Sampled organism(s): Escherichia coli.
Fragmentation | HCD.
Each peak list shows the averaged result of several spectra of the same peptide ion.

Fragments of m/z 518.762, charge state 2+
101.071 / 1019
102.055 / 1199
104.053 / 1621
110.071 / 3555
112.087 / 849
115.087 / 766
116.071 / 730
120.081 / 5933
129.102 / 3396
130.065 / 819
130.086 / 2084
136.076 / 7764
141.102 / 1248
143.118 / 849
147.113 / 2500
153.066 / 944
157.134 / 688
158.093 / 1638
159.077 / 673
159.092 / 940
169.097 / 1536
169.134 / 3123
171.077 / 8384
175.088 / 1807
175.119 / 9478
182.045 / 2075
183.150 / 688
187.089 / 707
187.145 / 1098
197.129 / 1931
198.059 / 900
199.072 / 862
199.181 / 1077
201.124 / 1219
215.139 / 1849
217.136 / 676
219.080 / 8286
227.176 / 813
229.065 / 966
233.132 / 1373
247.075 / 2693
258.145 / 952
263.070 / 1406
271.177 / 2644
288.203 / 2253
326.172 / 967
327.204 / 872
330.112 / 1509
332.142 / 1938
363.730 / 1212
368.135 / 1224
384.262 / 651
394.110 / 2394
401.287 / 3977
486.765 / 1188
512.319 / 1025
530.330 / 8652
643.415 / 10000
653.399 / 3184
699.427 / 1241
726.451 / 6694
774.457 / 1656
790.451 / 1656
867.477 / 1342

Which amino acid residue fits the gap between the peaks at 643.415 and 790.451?
Taking the difference yields 147.036, in agreement with methionine (M) with oxidation, residue mass 147.035.

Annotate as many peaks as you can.
175.119 [y1], 288.203 [y2], 401.287 [y3], 530.330 [y4], 643.415 [y5], 790.451 [y6], 247.075 [b2], 394.110 [b3], 158.093 [y1-NH3], 271.177 [y2-NH3], 384.262 [y3-NH3], 512.319 [y4-H2O], 726.451 [y6-CH4SO], 229.065 [b2-H2O], 330.112 [b3-CH4SO], 219.080 [a2], 486.765 [precursor-CH4SO^2+], 102.055 [immonium E], 104.053 [immonium M], 112.087 [immonium R-NH3]

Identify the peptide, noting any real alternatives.
DMM[+15.9949]IEILR [strong, 85%] / DM[+15.9949]MIEILR [very weak, 10%]
Same sequence; the site is what is uncertain.

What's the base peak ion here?
The signal at m/z 643.415 is annotated y5: the last 5 residues (IEILR), charge 1+.

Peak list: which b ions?
b2 and b3.